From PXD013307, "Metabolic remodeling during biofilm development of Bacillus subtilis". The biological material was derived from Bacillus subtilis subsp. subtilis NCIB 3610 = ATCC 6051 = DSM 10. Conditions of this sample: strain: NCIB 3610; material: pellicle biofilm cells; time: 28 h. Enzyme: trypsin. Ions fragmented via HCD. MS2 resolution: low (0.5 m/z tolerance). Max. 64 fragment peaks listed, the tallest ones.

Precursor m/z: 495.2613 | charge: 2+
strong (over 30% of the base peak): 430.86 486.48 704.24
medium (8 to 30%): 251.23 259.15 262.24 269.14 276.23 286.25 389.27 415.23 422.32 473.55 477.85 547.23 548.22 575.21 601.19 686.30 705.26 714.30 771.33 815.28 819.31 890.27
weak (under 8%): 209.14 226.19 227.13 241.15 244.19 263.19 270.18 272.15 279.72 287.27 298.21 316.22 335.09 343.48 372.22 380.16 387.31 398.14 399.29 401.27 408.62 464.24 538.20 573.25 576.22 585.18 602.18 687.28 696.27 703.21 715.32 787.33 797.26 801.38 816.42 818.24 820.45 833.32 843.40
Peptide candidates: {"EREWLTR": "99%"}
Modified residues: none | Formula: C43H68N14O13 | Calculated monoisotopic mass: 988.5090 Da | Precursor mass error: -1.0 ppm | Intensity explained: 63% | Cleavages seen: 6 of 6 | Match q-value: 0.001 | Taxon: Bacillus subtilis | Neutral mass: 988.508 Da
Annotation: 276.23 y2 | 389.27 y3 | 575.21 y4 | 704.24 y5 | 430.86 y6^2 | 286.25 b2 | 415.23 b3 | 601.19 b4 | 714.30 b5 | 815.28 b6 | 259.15 y2-17 | 372.22 y3-17 | 843.40 y6-17 | 269.14 b2-17 | 398.14 b3-17 | 696.27 b5-18 | 797.26 b6-18 | 686.30 y5-18 or a5 | 486.48 prec-18^2 | 576.22 y4+i | 602.18 b4+i | 705.26 y5+i | 715.32 b5+i | 816.42 b6+i